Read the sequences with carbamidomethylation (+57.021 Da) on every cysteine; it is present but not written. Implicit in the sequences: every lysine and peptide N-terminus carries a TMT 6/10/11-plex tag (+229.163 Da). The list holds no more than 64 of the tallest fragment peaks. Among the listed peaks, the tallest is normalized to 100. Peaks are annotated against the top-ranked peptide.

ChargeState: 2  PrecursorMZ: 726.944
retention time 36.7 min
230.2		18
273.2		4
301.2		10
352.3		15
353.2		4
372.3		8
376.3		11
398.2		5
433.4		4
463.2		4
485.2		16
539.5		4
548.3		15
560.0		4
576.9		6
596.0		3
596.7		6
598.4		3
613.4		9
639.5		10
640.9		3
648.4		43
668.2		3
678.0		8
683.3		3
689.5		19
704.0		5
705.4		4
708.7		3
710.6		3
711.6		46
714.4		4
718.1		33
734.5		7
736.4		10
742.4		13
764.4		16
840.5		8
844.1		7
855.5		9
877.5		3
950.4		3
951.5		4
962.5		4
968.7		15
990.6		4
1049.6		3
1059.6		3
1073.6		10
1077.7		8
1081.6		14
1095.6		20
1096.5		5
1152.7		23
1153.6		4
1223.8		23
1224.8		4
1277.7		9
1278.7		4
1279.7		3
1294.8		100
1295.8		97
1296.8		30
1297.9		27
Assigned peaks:
718.1 → parent-H2O²⁺
1152.7 → y8
689.5 → y4
764.4 → b5
485.2 → b3
968.7 → y6
1081.6 → y7
376.3 → y1
301.2 → b1
736.4 → a5
613.4 → b4
372.3 → b2
840.5 → y5
1077.7 → b8
576.9 → y8²⁺
463.2 → y2
990.6 → b7
1153.6 → y8+i
273.2 → a1
951.5 → y6-NH3
1049.6 → a8
877.5 → b6
1059.6 → b8-H2O
Sequences that fit:
1. AALQELLSK + a sodium ion in place of a proton (+21.982 Da) (site open) - highly likely, 90%
Taxon: Homo sapiens | Measured neutral mass: 1451.873 Da

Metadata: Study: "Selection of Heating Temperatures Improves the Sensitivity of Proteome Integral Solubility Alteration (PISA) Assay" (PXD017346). This sample is of Homo sapiens origin. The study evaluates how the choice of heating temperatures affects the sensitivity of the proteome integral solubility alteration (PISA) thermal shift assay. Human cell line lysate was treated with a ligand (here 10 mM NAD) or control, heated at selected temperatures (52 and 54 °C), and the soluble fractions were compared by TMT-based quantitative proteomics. Conditions of this sample: material: cell line lysate. For digestion, trypsin was used. Tandem mass spectra were obtained on Orbitrap Fusion by means of CID fragmentation. Fragments were measured at unit resolution, so match them within 0.5 m/z.